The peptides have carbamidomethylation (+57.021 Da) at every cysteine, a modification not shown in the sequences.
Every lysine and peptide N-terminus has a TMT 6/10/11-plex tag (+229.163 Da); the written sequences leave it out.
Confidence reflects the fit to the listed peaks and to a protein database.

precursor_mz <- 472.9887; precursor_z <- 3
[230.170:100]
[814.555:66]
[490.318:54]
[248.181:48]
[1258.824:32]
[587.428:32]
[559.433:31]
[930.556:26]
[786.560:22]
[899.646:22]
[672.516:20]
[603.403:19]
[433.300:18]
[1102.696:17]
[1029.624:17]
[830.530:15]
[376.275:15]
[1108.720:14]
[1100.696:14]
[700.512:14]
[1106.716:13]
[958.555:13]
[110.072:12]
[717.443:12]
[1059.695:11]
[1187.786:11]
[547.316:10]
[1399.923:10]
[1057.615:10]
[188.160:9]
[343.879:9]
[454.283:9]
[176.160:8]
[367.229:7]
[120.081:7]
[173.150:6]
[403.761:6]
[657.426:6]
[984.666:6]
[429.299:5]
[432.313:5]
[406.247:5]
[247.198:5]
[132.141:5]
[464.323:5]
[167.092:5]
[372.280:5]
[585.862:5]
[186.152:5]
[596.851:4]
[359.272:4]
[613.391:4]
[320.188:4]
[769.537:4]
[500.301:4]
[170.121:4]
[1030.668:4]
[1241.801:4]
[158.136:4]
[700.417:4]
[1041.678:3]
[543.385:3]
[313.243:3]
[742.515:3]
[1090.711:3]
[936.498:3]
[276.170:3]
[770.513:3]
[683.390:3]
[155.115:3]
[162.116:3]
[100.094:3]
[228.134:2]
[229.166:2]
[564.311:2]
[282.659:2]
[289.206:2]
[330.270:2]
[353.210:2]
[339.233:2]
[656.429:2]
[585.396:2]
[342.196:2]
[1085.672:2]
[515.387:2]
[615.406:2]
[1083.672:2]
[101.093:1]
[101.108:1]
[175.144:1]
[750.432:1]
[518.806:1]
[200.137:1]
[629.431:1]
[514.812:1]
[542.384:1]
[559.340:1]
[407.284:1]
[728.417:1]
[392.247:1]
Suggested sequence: KLNIGGK - 99%
Mods: only the fixed ones
Calculated monoisotopic mass: 1415.9433 Da
Mass error: +0.7 ppm
Organism: Homo sapiens
Precursor neutral mass: 1415.944 Da
Stretches of unproven order: none
Peak annotations: y(1)+ = 376.275; y(2)+ = 433.300; y(3)+ = 490.318; y(4)+ = 603.403; y(5)+ = 717.443; y(6)+ = 830.530; b(1)+ = 587.428; b(2)+ = 700.512; b(3)+ = 814.555; b(4)++ = 464.323; b(5)+ = 984.666; b(6)+ = 1041.678; y(4)-H2O+ = 585.396; y(5)-NH3+ = 700.417; a(1)+ = 559.433; a(2)+ = 672.516; a(3)+ = 786.560; int. IGG = 228.134; whole tag = 230.170

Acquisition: This sample is of Homo sapiens origin. The study measures time-resolved protein secretion of the hepatocyte cell lines HepG2 and HepaRG after acute-phase stimulation with IL1b or IL6, using short serum-free collection windows over several days. It also tests ADAM and matrix metalloprotease inhibitors, such as TAPI-0, for their effect on cell surface shedding. Samples were multiplexed with TMT labels. The proteins were cleaved with trypsin. Spectrometer: Q Exactive.